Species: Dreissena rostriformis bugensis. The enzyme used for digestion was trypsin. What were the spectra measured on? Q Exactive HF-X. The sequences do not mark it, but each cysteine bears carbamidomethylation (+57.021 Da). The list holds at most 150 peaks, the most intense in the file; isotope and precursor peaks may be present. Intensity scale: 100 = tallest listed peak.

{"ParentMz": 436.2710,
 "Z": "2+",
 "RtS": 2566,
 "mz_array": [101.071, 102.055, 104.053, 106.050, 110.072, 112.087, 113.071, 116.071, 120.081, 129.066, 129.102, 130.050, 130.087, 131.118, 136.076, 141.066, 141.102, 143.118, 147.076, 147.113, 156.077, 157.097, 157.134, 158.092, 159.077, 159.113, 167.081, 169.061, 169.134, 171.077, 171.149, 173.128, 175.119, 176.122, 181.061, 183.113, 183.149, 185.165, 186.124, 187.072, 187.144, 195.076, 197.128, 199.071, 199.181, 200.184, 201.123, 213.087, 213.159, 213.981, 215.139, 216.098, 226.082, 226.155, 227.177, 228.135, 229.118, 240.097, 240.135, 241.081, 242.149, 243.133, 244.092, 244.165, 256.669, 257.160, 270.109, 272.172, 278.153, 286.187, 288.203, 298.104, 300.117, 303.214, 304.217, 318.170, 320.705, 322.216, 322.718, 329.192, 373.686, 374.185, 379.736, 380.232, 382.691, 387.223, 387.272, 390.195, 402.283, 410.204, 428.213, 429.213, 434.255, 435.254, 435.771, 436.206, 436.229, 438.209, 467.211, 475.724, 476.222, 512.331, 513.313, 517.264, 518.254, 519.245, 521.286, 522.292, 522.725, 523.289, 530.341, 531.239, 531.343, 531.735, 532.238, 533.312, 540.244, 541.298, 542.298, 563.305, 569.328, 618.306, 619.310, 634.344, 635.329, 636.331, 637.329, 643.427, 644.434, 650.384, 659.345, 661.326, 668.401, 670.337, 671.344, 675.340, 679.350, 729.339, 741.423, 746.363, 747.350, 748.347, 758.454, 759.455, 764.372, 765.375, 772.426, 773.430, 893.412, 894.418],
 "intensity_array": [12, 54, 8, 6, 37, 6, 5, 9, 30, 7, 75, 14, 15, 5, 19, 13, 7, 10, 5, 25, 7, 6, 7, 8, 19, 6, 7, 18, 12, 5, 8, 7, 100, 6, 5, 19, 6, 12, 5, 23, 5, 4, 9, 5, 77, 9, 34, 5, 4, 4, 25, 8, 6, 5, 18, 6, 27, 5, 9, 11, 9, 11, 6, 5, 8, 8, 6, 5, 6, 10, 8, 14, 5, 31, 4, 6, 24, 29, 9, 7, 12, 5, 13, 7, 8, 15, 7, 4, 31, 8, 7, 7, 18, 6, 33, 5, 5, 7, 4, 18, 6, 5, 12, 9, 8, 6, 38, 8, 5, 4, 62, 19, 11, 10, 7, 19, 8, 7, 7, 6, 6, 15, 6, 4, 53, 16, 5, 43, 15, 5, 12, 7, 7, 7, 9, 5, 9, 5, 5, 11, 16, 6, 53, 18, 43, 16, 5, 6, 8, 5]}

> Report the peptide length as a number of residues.
It has 7 residues.

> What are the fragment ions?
[(101.07, "Imm-Q"), (112.09, "Imm-R-17"), (158.09, "y1-17"), (175.12, "y1"), (176.12, "y1 13C"), (201.12, "a2"), (229.12, "b2"), (257.16, "y4-17^2"), (286.19, "y2-17"), (303.21, "y2"), (304.22, "y2 13C"), (322.22, "y5^2"), (322.72, "y5^2 13C"), (402.28, "y3"), (512.33, "y4-18"), (513.31, "y4-17"), (530.34, "y4"), (531.34, "y4 13C"), (569.33, "b5"), (643.43, "y5"), (644.43, "y5 13C"), (741.42, "y6-17"), (758.45, "y6"), (759.46, "y6 13C")]

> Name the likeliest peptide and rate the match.
LDIQVKR (confidence 0.99)
Probably co-isolated: LLEGEENSMKR/3 at m/z 435.89, with b2 227.18, y3 434.26, y4 521.29, y5 635.33, y6 764.37, y7 893.41